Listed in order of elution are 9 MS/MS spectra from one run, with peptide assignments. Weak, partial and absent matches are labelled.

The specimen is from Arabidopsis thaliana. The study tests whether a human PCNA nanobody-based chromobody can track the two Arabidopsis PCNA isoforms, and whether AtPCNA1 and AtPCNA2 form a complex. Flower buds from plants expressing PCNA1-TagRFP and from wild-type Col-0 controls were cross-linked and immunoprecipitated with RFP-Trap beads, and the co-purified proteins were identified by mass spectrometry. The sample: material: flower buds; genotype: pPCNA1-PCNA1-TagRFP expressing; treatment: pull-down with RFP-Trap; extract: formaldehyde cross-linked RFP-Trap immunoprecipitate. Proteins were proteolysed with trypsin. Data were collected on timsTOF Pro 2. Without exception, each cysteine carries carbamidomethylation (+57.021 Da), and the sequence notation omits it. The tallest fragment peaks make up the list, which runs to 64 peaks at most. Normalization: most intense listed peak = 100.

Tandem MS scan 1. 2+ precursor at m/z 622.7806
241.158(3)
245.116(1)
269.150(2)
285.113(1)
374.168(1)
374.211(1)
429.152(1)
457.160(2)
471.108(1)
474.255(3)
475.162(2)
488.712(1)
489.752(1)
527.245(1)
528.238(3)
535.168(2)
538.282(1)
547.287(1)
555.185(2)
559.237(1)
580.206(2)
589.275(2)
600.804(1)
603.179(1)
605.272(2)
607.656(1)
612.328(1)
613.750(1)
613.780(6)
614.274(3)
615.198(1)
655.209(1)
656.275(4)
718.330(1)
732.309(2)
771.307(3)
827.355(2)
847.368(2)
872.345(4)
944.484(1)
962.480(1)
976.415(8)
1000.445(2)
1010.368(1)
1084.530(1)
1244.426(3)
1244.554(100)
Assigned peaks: 1244.554 [prec] | 976.415 [y8] | 613.780 [prec-H2O^2] | 872.345 [b7] | 656.275 [b5] | 241.158 [a2] | 771.307 [b6] | 614.274 [prec-NH3^2] | 474.255 [y4] | 269.150 [b2] | 1000.445 [b8] | 847.368 [y7] | 589.275 [y5] | 488.712 [y8^2] | 718.330 [y6] | 527.245 [b4] | 245.116 [y2]
Possible identities:
  (+26.02)-IEEEEDTKPE (very likely)

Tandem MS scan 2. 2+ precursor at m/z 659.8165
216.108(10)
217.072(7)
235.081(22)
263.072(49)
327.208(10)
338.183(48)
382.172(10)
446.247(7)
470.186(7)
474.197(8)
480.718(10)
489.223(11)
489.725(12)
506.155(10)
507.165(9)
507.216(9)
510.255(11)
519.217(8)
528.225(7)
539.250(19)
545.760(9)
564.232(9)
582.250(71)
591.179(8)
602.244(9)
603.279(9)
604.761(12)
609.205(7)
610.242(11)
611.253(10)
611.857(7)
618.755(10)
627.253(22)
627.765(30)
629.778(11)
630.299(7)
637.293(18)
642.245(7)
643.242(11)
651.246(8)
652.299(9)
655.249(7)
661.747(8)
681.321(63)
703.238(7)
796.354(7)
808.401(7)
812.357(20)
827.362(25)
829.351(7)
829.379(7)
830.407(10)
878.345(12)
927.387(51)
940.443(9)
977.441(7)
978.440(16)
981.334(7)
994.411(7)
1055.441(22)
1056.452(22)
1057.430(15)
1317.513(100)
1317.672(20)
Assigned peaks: none made
Possible identities: none found

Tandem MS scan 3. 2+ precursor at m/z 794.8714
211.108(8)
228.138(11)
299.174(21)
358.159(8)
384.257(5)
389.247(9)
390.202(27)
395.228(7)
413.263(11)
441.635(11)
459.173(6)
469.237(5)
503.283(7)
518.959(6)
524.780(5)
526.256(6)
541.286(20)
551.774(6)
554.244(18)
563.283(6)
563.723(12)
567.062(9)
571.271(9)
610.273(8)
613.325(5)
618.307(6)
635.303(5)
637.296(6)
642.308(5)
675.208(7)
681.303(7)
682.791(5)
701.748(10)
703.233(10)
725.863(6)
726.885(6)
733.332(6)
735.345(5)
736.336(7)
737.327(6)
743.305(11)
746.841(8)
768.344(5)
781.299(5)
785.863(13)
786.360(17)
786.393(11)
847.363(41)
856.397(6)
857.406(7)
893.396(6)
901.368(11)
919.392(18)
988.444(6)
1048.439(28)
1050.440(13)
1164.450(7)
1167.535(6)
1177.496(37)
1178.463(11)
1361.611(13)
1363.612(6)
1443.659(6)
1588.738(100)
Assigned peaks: 1588.738 [prec] | 1177.496 [y10] | 1048.439 [y9] | 390.202 [y3] | 299.174 [b3] | 919.392 [y8] | 786.360 [prec-NH3^2] | 1361.611 [y12] | 785.863 [prec-H2O^2] | 228.138 [b2] | 358.159 [int DLE] | 211.108 [b2-NH3] | 681.303 [y12^2] | 736.336 [y13-H2O^2] | 503.283 [y4] | 395.228 [b4-NH3] | 618.307 [y5] | 856.397 [b8] | 459.173 [int N(+0.98)N(+0.98)DL] | 733.332 [y6]
Possible identities:
  VQALEEAN(+0.98)N(+0.98)DLENK (very likely)

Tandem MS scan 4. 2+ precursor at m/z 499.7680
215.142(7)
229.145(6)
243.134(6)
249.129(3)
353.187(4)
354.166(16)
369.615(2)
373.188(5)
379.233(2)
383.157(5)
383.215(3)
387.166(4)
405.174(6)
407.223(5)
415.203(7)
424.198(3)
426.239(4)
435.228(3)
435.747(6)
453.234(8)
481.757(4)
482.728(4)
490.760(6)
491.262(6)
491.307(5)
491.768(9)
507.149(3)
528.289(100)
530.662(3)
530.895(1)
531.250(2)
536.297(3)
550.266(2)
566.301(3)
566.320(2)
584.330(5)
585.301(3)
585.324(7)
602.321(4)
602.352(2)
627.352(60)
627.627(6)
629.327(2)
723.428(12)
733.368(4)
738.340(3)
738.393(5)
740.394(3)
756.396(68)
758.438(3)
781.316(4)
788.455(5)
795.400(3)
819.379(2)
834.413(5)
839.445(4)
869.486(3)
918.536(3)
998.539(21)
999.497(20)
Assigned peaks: 528.289 [y4] | 756.396 [y6] | 627.352 [y5] | 354.166 [b3-H2O] | 453.234 [b4-H2O] | 415.203 [y3] | 215.142 [a2] | 243.134 [b2] | 491.262 [prec-H2O^2+i] | 490.760 [prec-H2O^2] | 584.330 [b5] | 738.393 [y6-H2O] | 426.239 [y7-H2O^2] | 869.486 [y7] | 566.320 [b5-H2O]
Possible identities:
  ELEVIH(+15.99)SR (likely)

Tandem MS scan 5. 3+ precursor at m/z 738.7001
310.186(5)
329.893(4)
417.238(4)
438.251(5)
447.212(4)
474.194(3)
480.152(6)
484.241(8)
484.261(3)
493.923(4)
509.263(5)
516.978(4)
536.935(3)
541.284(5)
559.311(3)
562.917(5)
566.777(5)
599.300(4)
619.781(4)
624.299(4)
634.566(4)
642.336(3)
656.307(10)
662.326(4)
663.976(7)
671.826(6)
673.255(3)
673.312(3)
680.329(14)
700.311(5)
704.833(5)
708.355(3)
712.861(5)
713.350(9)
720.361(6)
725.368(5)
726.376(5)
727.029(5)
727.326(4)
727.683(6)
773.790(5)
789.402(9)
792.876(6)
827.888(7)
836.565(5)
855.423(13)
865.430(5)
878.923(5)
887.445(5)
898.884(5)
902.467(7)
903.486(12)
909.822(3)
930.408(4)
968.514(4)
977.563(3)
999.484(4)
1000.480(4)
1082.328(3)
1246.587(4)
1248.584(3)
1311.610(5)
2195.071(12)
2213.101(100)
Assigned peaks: 2213.101 [prec] | 680.329 [b12^2] | 656.307 [y11^2] | 789.402 [b7] | 484.241 [y4] | 827.888 [y14^2] | 671.826 [b12-NH3^2] | 566.777 [b10^2] | 712.861 [y12^2] | 865.430 [b15^2] | 509.263 [b9^2] | 1311.610 [y11] | 541.284 [y9^2] | 1246.587 [b11] | 999.484 [y17^2] | 1000.480 [b9-NH3] | 484.261 [y8^2] | 642.336 [b6-H2O] | 559.311 [b5] | 708.355 [y6-NH3]
Possible identities:
  SKELTTEIDN(+0.98)NIEQISSYK with an M+1 precursor (toss-up)
  SKELTTEIDNNIEQ(+0.98)ISSYK with an M+1 precursor (long shot)
  SKELTTEIDN(+0.98)NIEQ(+0.98)ISSYK (long shot)

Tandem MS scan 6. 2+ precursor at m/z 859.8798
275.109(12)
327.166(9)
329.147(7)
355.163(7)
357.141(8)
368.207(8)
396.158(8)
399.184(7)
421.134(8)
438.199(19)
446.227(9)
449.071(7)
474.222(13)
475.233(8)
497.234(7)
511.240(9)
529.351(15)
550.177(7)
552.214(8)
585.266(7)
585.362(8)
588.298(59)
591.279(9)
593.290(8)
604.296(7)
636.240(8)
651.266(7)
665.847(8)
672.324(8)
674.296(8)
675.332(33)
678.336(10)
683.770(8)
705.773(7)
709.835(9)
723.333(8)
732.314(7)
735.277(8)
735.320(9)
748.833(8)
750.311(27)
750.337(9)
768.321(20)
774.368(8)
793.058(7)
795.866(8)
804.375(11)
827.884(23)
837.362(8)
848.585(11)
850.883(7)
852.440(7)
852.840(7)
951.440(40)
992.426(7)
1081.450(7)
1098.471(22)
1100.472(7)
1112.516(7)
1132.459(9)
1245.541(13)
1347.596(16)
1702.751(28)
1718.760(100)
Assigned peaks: 1718.760 [prec] | 588.298 [y5] | 951.440 [y8] | 675.332 [y6] | 750.311 [b7-H2O] | 827.884 [prec-CH4SO^2] | 1098.471 [y9] | 768.321 [b7] | 474.222 [b5] | 1245.541 [y10] | 804.375 [y7] | 327.166 [int PTQ] | 446.227 [a5] | 723.333 [y12^2] | 396.158 [int TFM(+15.99)] | 1081.450 [y9-NH3] | 850.883 [prec-H2O^2] | 355.163 [b4-H2O]
Possible identities:
  GDTVTFM(+15.99)FESPTQDK (near certain)

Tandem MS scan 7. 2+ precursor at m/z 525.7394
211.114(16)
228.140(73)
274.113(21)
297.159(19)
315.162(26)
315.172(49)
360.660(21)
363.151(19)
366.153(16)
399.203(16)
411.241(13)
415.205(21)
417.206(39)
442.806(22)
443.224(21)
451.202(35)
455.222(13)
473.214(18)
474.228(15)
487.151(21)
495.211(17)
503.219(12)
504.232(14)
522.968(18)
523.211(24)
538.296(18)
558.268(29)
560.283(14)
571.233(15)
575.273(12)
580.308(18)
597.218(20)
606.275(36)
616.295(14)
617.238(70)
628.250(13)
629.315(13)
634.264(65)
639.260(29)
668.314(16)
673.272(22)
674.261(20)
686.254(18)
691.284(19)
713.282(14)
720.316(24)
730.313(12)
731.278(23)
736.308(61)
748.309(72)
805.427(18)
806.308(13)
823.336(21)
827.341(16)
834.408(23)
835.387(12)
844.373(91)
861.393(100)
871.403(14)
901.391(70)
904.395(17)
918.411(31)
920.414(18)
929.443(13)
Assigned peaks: 861.393 [b8] | 844.373 [b8-NH3] | 748.309 [b7] | 617.238 [b6-NH3] | 901.391 [b9-NH3] | 634.264 [b6] | 736.308 [y7] | 417.206 [y4] | 918.411 [b9] | 315.162 [b3] | 720.316 [a7] | 731.278 [b7-NH3] | 823.336 [y8] | 297.159 [b3-H2O] | 806.308 [y8-NH3] | 503.219 [b5]
Possible identities:
  NLSMGMNLGN (near certain)

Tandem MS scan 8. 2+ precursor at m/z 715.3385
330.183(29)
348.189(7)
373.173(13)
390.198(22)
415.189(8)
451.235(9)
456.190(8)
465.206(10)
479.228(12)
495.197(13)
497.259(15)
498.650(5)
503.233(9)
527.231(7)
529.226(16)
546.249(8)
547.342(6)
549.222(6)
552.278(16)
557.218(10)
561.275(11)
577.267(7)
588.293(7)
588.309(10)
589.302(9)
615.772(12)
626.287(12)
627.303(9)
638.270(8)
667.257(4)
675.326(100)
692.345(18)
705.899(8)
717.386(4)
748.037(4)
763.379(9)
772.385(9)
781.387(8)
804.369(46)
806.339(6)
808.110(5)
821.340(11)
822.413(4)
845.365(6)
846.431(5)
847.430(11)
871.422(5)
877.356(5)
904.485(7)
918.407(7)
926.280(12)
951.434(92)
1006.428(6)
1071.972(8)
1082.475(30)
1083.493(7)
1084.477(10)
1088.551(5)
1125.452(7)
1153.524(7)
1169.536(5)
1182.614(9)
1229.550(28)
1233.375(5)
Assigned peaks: 675.326 [y6] | 951.434 [y8] | 804.369 [y7] | 1082.475 [y9] | 330.183 [b3-H2O] | 1229.550 [y10] | 390.198 [y3] | 373.173 [y3-NH3] | 479.228 [b4] | 451.235 [a4] | 527.231 [int TFMF] | 588.293 [y5] | 348.189 [b3]
Possible identities:
  VTFMFESPTQDK (near certain)

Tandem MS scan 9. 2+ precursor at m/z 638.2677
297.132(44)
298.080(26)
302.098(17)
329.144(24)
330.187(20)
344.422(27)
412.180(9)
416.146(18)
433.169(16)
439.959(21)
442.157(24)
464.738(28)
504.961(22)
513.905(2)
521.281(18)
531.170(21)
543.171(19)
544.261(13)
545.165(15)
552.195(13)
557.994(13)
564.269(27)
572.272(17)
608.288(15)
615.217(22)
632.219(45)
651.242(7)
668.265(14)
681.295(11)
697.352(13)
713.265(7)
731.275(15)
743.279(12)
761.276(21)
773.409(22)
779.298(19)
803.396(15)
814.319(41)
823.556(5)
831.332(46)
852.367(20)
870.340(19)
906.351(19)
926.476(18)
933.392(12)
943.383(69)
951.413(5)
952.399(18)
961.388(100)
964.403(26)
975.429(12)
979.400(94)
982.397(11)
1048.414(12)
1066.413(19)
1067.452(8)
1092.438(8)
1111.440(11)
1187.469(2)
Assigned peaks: 961.388 [b10-H2O] | 979.400 [b10] | 632.219 [b7] | 297.132 [y2] | 814.319 [b9-H2O] | 531.170 [b6] | 416.146 [b5] | 302.098 [b3] | 731.275 [b8] | 1092.438 [b11-H2O] | 713.265 [b8-H2O] | 951.413 [a10]
Possible identities:
  ADDGGDTVTFMF (near certain)